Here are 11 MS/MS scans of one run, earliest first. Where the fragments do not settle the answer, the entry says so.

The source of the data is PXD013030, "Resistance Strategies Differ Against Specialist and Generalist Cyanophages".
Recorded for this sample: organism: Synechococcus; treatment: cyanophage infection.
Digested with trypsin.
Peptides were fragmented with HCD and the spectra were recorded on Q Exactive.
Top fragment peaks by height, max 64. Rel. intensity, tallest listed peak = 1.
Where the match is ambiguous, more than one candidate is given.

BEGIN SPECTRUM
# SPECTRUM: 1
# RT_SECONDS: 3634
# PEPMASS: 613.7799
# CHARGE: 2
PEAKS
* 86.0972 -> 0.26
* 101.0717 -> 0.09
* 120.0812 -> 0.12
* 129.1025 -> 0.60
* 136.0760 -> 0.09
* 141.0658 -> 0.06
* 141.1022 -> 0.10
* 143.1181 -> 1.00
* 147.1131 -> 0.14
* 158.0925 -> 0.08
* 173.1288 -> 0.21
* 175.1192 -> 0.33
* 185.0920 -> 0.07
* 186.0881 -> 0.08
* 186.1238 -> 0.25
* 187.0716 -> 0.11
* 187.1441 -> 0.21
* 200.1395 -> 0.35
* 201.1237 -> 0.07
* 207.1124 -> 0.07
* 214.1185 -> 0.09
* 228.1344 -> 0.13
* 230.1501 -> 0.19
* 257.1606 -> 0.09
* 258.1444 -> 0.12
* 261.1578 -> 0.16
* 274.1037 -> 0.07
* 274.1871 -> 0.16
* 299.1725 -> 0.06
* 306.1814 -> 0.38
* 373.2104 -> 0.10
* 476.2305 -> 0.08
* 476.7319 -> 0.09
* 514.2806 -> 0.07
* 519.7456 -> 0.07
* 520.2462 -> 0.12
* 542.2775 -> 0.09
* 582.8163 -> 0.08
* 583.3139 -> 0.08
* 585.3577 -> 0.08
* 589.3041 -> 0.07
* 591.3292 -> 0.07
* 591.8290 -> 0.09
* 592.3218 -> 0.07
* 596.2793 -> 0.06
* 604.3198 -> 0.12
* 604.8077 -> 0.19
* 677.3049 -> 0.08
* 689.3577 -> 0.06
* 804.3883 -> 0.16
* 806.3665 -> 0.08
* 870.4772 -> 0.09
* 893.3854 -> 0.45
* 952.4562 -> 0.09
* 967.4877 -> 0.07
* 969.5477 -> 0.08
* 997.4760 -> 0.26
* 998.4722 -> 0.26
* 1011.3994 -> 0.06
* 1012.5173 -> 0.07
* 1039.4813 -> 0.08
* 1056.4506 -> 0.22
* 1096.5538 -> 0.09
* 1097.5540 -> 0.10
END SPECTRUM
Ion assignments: 147.1131 y_1 +K | 261.1578 y_2 +N | 677.3049 y_6 | 806.3665 y_7 +E | 893.3854 y_8 +S | 1056.4506 y_9 +Y | 129.1025 y_1-H2O | 143.1181 a_1 | 306.1814 a_2 | 86.0972 imm L/I | 136.0760 imm Y
Candidate: (+57.02)-IYSESDDVNK
Chance of being right: 75%

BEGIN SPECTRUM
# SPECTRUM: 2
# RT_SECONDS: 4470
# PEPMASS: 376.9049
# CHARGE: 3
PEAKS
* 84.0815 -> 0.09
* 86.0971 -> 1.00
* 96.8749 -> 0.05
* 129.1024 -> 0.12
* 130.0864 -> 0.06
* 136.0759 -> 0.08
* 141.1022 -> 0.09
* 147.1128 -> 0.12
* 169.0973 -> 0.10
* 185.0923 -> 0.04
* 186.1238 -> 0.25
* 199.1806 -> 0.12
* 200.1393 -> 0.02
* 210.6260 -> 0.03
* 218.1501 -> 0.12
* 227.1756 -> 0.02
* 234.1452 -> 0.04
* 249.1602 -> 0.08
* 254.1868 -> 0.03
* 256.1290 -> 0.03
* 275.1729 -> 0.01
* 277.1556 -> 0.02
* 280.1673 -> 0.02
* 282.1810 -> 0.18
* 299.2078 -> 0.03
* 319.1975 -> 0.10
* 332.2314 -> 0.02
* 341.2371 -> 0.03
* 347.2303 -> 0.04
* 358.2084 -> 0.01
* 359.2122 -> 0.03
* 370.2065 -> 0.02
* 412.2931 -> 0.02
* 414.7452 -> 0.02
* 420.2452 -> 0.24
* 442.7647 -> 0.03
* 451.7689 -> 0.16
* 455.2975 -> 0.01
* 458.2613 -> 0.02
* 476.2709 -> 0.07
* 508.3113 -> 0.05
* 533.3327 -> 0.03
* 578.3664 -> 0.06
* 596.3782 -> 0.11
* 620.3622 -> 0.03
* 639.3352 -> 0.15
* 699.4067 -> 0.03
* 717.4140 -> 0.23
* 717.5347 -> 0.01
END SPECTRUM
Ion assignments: 147.1128 y_1 +K | 218.1501 y_2 +A | 319.1975 y_3 +T | 420.2452 y_4 +T | 210.6260 y_4²⁺ | 533.3327 y_5 +I | 620.3622 y_6 +S | 717.4140 y_7 +P | 359.2122 y_7²⁺ | 451.7689 y_8²⁺ +K(+57.02) | 508.3113 y_9²⁺ +L | 227.1756 b_2 +LL | 412.2931 b_3 +K(+57.02) | 596.3782 b_5 +PS | 129.1024 y_1-H2O | 130.0864 y_1-NH3 | 200.1393 y_2-H2O | 699.4067 y_7-H2O | 442.7647 y_8-H2O²⁺ | 578.3664 b_5-H2O | 199.1806 a_2 | 185.0923 internal-PS | 299.2078 internal-LK(+57.02) | 370.2065 internal-K(+57.02)PS | 84.0815 imm K-NH3 | 86.0971 imm L/I
Candidate: LLK(+57.02)PSITTAK
Chance of being right: 90%
Modified residues: carbamidomethylation on K3
Elemental formula: C51H93N13O15

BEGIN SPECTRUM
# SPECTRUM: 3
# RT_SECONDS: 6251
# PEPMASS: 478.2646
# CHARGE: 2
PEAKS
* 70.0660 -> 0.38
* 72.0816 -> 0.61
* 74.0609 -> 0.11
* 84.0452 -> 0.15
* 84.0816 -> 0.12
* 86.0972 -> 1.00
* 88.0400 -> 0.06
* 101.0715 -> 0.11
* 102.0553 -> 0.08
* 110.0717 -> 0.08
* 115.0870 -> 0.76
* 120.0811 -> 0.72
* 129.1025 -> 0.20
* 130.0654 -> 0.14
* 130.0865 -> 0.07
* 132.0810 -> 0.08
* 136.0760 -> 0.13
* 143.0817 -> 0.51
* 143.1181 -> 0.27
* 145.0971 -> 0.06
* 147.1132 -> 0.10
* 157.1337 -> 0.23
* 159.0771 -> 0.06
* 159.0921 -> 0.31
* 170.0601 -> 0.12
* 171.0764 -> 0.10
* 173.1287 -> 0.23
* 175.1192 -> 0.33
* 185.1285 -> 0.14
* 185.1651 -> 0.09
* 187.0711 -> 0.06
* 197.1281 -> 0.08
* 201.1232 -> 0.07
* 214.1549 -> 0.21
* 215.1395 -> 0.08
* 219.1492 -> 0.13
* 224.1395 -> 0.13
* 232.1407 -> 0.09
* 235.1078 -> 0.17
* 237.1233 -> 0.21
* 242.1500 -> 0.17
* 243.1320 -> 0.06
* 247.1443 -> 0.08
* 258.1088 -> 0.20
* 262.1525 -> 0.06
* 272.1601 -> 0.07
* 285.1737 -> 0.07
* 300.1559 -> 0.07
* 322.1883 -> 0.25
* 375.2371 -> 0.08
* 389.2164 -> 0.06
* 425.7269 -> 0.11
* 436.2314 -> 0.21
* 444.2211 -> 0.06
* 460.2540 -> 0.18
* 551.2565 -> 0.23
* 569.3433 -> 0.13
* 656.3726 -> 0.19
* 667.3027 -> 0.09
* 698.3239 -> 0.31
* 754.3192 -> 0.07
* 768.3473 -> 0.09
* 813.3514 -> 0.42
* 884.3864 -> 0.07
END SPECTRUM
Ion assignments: 175.1192 y_1 +R | 232.1407 y_2 +G | 444.2211 y_4 +PD | 656.3726 y_6 +VI | 300.1559 b_2 +(+57.02)-LE | 143.1181 a_1 | 272.1601 a_2 | 70.0660 imm P | 72.0816 imm V | 84.0452 imm E-H2O | 86.0972 imm L/I | 88.0400 imm D | 102.0553 imm E
Candidate: (+57.02)-LEVIPDGR
Chance of being right: 25%

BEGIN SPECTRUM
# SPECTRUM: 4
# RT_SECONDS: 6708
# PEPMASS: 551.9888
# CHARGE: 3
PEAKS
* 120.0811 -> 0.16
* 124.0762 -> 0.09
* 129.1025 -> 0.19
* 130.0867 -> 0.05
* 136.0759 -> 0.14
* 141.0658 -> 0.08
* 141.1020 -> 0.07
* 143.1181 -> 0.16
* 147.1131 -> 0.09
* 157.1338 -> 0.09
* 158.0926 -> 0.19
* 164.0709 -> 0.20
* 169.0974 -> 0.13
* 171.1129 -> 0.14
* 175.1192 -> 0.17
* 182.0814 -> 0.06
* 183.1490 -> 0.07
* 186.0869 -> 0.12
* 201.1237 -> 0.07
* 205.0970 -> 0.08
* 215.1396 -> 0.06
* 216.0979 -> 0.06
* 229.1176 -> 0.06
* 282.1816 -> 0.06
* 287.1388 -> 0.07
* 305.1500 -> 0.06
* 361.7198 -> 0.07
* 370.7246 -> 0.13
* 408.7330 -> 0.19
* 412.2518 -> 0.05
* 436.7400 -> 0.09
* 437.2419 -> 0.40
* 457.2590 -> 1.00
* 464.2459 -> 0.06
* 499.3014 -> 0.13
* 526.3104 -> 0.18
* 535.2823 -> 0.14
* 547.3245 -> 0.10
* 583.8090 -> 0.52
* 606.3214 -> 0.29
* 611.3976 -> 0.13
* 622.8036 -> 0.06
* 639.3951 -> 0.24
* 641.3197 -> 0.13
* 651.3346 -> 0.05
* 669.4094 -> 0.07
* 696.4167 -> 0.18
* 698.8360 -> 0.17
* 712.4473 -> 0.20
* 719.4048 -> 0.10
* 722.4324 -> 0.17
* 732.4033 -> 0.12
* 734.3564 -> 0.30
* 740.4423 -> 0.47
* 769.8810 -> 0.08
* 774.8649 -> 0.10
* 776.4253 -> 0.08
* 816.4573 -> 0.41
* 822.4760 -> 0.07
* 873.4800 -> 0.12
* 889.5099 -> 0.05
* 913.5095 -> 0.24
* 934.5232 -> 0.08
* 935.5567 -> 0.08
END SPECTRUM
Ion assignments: 175.1192 y_1 +R | 464.2459 y_4 +TTS | 535.2823 y_5 +A | 606.3214 y_6 +A | 719.4048 y_7 +I | 816.4573 y_8 +P | 408.7330 y_8²⁺ | 913.5095 y_9 +P | 457.2590 y_9²⁺ | 526.3104 b_6 | 639.3951 b_7 +I | 740.4423 b_8 +T | 370.7246 b_8²⁺ | 158.0926 y_1-NH3 | 722.4324 b_8-H2O | 361.7198 b_8-H2O²⁺ | 611.3976 a_7 | 712.4473 a_8 | 143.1181 internal-GI-CO | 171.1129 internal-GI | 186.0869 internal-AGG | 215.1396 internal-IT | 282.1816 internal-PIA
Candidate: RLAAGGITPPIAATTSR picked at isotope +1
Chance of being right: 99%
Modified residues: none
Elemental formula: C71H125N23O22

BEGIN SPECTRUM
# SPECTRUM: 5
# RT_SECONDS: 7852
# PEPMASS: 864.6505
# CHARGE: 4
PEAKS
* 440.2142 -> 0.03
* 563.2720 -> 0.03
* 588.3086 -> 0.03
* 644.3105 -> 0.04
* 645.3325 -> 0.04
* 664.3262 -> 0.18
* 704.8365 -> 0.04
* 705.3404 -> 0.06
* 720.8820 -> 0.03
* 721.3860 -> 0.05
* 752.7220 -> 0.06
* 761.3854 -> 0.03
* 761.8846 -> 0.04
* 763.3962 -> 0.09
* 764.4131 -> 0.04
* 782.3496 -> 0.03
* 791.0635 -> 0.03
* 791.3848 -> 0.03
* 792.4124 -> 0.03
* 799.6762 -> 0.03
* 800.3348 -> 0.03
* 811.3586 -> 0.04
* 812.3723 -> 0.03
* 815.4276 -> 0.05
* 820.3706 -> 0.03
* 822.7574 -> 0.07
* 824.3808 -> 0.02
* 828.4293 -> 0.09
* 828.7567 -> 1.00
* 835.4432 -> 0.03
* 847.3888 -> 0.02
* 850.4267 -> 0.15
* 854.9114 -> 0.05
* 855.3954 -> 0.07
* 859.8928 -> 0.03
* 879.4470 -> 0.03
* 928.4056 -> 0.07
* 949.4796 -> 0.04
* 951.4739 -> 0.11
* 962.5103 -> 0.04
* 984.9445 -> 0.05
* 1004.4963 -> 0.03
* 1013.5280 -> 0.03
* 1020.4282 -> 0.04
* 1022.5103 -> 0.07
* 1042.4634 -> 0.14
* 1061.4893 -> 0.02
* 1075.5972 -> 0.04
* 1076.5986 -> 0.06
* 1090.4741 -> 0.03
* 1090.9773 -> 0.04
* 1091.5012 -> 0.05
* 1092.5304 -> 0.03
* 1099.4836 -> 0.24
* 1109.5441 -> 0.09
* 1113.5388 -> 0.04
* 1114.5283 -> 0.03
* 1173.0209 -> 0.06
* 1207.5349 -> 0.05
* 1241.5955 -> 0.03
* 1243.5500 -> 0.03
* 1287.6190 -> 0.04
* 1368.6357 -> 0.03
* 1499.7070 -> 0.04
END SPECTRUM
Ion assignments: 664.3262 y_6 | 763.3962 y_7 +V | 850.4267 y_8 +S | 951.4739 y_9 +T | 1022.5103 y_10 +A | 1109.5441 y_11 +S | 820.3706 b_15²⁺ | 928.4056 b_17²⁺ +TD | 984.9445 b_18²⁺ +I | 1042.4634 b_19²⁺ +D | 1099.4836 b_20²⁺ +N | 1173.0209 b_21²⁺ +F | 782.3496 b_21³⁺ | 811.3586 b_22³⁺ +S | 1004.4963 y_10-H2O | 1090.4741 b_20-H2O²⁺ | 1090.9773 b_20-NH3²⁺ | 1207.5349 b_22-H2O²⁺ | 1243.5500 b_23-NH3²⁺ | 859.8928 prec-NH3⁴⁺
Candidate: DTGNSVQLEDRHTDATDIDNFSATSVTNNSTK picked at isotope +2
Chance of being right: 90%
Modified residues: none
Elemental formula: C139H221N43O60

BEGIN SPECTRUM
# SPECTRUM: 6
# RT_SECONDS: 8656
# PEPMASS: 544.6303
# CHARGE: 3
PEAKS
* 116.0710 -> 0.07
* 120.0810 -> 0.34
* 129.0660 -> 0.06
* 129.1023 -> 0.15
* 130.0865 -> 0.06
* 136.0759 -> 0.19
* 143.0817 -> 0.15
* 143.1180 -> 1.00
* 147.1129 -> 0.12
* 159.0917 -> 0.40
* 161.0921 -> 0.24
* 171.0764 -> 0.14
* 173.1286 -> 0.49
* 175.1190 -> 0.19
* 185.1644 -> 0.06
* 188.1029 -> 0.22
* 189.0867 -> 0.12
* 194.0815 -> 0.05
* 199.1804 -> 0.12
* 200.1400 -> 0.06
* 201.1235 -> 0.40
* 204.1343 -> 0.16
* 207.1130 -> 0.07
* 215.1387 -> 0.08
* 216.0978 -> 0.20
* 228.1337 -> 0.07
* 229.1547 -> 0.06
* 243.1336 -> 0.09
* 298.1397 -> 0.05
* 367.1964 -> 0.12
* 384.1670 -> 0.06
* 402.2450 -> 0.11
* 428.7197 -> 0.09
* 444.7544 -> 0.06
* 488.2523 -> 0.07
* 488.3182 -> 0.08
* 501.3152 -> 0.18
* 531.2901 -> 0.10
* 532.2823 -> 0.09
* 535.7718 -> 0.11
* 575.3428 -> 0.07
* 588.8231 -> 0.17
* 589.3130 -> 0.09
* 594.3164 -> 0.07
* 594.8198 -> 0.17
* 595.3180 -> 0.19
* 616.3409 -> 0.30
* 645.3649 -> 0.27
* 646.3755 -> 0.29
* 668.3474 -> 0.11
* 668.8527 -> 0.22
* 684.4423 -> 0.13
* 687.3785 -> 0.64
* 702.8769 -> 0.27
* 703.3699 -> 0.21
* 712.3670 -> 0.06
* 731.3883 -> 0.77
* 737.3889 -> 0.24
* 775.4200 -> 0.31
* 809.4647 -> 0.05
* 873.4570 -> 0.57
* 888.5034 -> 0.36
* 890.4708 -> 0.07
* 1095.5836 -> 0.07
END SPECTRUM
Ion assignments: 147.1129 y_1 +K | 204.1343 y_2 +G | 367.1964 y_3 +Y | 532.2823 y_9²⁺ | 588.8231 y_10²⁺ +L | 645.3649 y_11²⁺ +L | 702.8769 y_12²⁺ +D | 731.3883 y_13²⁺ +G | 228.1337 b_2 +(+57.02)-LG | 129.1023 y_1-H2O | 130.0865 y_1-NH3 | 143.1180 a_1 | 200.1400 a_2 | 136.0759 imm Y
Candidate: (+57.02)-LGDLLRPLNSEYGK
Chance of being right: 80%

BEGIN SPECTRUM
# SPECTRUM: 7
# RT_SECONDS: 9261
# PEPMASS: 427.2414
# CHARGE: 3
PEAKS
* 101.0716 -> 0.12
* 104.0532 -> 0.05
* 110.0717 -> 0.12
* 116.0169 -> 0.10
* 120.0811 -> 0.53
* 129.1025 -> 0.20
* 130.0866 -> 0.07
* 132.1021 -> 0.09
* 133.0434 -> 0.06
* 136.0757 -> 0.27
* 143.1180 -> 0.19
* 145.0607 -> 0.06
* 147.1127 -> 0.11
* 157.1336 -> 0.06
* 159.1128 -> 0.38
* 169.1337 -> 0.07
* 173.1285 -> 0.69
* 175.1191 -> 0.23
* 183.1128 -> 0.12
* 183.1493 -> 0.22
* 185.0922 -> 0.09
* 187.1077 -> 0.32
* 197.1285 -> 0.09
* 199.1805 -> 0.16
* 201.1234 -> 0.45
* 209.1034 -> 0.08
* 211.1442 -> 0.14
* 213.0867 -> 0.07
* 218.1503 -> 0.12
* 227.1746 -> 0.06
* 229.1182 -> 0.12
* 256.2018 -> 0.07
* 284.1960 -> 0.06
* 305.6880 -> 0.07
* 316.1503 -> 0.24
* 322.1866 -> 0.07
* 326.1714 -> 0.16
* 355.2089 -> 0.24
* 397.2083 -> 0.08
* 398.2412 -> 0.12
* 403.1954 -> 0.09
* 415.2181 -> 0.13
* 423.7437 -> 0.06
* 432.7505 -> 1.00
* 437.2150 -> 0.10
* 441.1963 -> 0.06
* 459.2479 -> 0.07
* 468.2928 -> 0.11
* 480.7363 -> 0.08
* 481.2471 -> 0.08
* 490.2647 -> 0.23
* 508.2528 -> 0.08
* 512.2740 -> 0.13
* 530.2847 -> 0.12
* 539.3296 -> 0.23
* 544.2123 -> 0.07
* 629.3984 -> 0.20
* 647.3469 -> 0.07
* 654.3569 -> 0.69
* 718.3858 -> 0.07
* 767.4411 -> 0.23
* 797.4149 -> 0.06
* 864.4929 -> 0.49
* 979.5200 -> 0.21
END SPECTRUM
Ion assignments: 147.1127 y_1 +K | 218.1503 y_2 +A | 355.2089 y_3 +H | 468.2928 y_4 +L | 539.3296 y_5 +A | 654.3569 y_6 +D | 767.4411 y_7 +L | 864.4929 y_8 +P | 432.7505 y_8²⁺ | 979.5200 y_9 +D | 490.2647 y_9²⁺ | 187.1077 b_2 +VS | 415.2181 b_4 +LD | 512.2740 b_5 +P | 129.1025 y_1-H2O | 130.0866 y_1-NH3 | 201.1234 y_2-NH3 | 423.7437 y_8-H2O²⁺ | 397.2083 b_4-H2O | 159.1128 a_2 | 183.1493 internal-PL-CO | 185.0922 internal-DP-CO | 209.1034 internal-HA | 211.1442 internal-PL | 213.0867 internal-DP | 229.1182 internal-LD | 316.1503 internal-SLD | 322.1866 internal-ALH | 326.1714 internal-LDP | 437.2150 internal-DALH | 441.1963 internal-DPLD | 647.3469 internal-PLDALH | 110.0717 imm H
Candidate: VSLDPLDALHAK picked at isotope +1
Chance of being right: 99%
Modified residues: none
Elemental formula: C57H95N15O18

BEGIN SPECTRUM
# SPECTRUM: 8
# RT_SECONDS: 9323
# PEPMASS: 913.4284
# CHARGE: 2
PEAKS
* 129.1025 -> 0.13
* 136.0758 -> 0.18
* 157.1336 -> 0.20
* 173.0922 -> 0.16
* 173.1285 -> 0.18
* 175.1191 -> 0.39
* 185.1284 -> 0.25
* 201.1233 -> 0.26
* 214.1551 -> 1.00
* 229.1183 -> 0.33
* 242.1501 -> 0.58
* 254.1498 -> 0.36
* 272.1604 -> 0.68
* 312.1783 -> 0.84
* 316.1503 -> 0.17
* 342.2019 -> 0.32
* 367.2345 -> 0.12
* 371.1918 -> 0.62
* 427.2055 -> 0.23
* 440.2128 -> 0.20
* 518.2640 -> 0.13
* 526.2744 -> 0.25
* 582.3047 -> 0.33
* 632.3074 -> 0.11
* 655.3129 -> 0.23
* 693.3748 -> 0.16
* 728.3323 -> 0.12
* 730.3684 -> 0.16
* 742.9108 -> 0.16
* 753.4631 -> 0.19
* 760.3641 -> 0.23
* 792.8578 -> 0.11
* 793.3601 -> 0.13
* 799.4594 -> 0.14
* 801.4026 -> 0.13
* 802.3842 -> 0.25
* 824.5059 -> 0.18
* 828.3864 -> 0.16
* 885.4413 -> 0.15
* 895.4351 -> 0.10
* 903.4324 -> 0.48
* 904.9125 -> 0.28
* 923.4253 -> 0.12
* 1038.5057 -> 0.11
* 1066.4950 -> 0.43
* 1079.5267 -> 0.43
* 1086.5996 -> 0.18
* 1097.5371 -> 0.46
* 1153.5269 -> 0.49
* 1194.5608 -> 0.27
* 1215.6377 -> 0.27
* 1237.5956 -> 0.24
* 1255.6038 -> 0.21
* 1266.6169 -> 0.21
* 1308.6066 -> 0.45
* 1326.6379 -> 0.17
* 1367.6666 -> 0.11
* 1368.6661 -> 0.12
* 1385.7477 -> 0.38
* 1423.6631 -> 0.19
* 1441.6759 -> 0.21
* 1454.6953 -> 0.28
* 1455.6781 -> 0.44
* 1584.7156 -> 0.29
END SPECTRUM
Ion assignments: 175.1191 y_1 +R | 312.1783 y_2 +H | 427.2055 y_3 +D | 526.2744 y_4 +V | 655.3129 y_5 +E | 802.3842 y_6 +F | 903.4324 y_7 +T | 1066.4950 y_8 +Y | 1194.5608 y_9 +Q | 1308.6066 y_10 +N | 1455.6781 y_11 +F | 728.3323 y_11²⁺ | 1584.7156 y_12 +E | 792.8578 y_12²⁺ | 242.1501 b_2 +(+57.02)-AL | 371.1918 b_3 +E | 518.2640 b_4 +F | 632.3074 b_5 +N | 760.3641 b_6 +Q | 923.4253 b_7 +Y | 1153.5269 b_9-H2O | 214.1551 a_2 | 895.4351 a_7 | 904.9125 prec-NH3²⁺ | 201.1233 internal-EV-CO | 229.1183 internal-EV | 136.0758 imm Y | 793.3601 y_12²⁺ iso1
Candidate: (+57.02)-ALEFNQYTFEVDHR
Chance of being right: 70%

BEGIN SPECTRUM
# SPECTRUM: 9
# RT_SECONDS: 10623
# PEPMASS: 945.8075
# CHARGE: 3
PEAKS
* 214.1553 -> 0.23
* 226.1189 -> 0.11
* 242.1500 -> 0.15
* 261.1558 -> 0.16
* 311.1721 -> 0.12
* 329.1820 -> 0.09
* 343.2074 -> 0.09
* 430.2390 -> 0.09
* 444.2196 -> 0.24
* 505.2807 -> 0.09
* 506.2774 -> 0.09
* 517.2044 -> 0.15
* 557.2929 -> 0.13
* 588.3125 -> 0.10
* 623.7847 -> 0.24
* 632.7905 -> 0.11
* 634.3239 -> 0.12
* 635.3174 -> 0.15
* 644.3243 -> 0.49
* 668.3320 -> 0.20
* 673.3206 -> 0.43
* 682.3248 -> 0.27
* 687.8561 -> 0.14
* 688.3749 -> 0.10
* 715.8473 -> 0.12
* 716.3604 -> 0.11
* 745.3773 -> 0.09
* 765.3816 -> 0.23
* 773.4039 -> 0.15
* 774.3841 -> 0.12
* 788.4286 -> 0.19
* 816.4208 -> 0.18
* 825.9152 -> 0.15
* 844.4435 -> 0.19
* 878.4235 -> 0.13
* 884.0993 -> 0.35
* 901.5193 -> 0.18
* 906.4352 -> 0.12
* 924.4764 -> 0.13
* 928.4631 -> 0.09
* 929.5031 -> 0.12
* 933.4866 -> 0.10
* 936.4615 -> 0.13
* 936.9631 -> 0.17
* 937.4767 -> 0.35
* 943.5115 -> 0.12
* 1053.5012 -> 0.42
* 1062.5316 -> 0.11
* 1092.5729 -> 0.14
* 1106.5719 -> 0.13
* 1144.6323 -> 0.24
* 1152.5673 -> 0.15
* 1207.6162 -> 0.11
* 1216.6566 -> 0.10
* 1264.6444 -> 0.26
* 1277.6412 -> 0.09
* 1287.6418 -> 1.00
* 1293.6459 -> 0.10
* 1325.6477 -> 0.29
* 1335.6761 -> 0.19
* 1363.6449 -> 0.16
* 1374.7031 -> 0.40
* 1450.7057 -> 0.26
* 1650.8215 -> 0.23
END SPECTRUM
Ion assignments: 261.1558 y_2 +NK | 505.2807 y_4 +MI | 933.4866 y_7 +WLE | 1062.5316 y_8 +E | 1287.6418 y_10 +PQ | 644.3243 y_10²⁺ | 1325.6477 y_23²⁺ | 884.0993 y_23³⁺ | 774.3841 b_15²⁺ | 635.3174 y_10-H2O²⁺ | 1293.6459 y_23-CH4SO²⁺ | 715.8473 b_14-H2O²⁺ | 765.3816 b_15-H2O²⁺ | 878.4235 b_17-NH3²⁺
Candidate: AIPNTHLVM(+15.99)HGSSSVPQEWLEMINK picked at isotope +1
Chance of being right: 80%

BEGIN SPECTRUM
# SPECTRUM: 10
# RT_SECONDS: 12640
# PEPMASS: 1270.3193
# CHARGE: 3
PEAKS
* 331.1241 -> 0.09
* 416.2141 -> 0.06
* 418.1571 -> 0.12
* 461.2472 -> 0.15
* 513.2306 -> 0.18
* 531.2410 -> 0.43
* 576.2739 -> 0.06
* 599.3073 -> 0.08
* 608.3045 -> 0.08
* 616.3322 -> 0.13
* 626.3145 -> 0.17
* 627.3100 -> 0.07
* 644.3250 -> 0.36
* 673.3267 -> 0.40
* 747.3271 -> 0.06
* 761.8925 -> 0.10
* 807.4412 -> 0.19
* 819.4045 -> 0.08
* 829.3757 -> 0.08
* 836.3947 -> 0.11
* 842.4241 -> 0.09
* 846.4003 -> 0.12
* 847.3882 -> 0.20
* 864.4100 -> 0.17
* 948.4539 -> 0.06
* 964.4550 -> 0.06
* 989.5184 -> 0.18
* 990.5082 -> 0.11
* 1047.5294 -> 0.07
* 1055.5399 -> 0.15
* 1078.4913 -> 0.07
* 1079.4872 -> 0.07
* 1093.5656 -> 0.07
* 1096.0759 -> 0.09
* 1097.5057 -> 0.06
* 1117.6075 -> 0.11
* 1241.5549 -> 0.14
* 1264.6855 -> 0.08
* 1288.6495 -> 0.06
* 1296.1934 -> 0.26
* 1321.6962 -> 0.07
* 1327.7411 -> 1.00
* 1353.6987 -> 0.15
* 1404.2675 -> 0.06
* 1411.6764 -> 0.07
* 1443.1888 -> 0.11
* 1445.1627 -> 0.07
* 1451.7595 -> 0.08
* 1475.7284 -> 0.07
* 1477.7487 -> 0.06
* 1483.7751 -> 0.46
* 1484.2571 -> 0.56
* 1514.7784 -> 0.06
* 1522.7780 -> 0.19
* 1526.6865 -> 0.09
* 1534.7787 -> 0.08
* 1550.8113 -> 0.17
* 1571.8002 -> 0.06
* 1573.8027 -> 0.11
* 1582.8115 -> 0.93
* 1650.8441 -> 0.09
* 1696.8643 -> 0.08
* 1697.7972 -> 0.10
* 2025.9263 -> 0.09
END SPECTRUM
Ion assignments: 819.4045 y_7 | 948.4539 y_8 +E | 1047.5294 y_9 +V | 1288.6495 y_11 +QI | 1522.7780 y_13 +PH | 761.8925 y_13²⁺ | 1650.8441 y_14 +Q | 989.5184 y_17²⁺ +TII | 1296.1934 y_23²⁺ | 1353.6987 y_24²⁺ +N(+0.98) | 1483.7751 y_26²⁺ +PY | 1582.8115 y_28²⁺ +PT | 1696.8643 y_30²⁺ +DI | 416.2141 b_4 | 531.2410 b_5 +D | 644.3250 b_6 +I | 842.4241 b_8 +PT | 1321.6962 y_24-CH4SO²⁺ | 1451.7595 y_26-CH4SO²⁺ | 1550.8113 y_28-CH4SO²⁺ | 1573.8027 y_28-H2O²⁺ | 513.2306 b_5-H2O | 626.3145 b_6-H2O | 627.3100 b_6-NH3 | 616.3322 a_6 | 331.1241 internal-SQD | 418.1571 internal-SSQD
Candidate: LSSQDIPTPYN(+0.98)GSLENLTIIQPHQIVEAAQQM(+15.99)VR picked at isotope +1
Chance of being right: 90%
Modified residues: deamidation on N11 and oxidation on M32
Elemental formula: C165H267N45O56S

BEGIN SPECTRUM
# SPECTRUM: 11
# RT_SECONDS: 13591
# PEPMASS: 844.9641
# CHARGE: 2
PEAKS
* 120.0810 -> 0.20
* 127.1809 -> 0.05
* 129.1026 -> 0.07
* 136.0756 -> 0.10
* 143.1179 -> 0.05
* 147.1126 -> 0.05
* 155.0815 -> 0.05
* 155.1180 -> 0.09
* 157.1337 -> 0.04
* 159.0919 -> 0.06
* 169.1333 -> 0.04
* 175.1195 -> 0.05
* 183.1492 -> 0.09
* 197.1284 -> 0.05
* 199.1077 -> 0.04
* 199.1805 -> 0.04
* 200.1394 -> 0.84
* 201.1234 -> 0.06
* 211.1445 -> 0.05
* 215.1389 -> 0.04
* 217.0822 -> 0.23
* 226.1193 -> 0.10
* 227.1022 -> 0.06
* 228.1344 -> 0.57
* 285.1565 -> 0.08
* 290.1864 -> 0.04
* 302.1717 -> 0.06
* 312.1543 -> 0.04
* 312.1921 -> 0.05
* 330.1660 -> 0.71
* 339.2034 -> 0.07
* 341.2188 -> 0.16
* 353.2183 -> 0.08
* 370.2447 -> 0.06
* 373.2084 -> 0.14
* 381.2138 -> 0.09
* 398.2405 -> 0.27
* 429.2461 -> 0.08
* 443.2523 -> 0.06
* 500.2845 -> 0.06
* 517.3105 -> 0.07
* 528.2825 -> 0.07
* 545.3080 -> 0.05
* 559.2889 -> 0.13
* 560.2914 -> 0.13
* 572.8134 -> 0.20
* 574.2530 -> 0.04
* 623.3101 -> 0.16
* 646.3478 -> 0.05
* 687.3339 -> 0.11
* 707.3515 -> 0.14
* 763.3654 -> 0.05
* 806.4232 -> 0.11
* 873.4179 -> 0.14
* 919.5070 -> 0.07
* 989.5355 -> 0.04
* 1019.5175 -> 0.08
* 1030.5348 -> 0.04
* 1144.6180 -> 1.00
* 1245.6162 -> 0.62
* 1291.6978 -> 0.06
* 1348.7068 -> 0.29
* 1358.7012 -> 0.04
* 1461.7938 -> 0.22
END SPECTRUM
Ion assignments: 147.1126 y_1 +K | 429.2461 y_5 | 560.2914 y_6 +M | 707.3515 y_7 +F | 806.4232 y_8 +V | 919.5070 y_9 +I | 1144.6180 y_11 +PQ | 572.8134 y_11²⁺ | 1291.6978 y_12 +F | 646.3478 y_12²⁺ | 1348.7068 y_13 +G | 1461.7938 y_14 +L | 228.1344 b_2 +(+57.02)-GI | 341.2188 b_3 +L | 398.2405 b_4 +G | 545.3080 b_5 +F | 129.1026 y_1-H2O | 201.1234 y_2-NH3 | 1030.5348 y_10-NH3 | 200.1394 a_2 | 370.2447 a_4 | 517.3105 a_5 | 155.0815 internal-GP | 226.1193 internal-PQ | 339.2034 internal-PQI | 120.0810 imm F
Candidate: (+57.02)-GILGFPQIVFMGGPAK
Chance of being right: 65%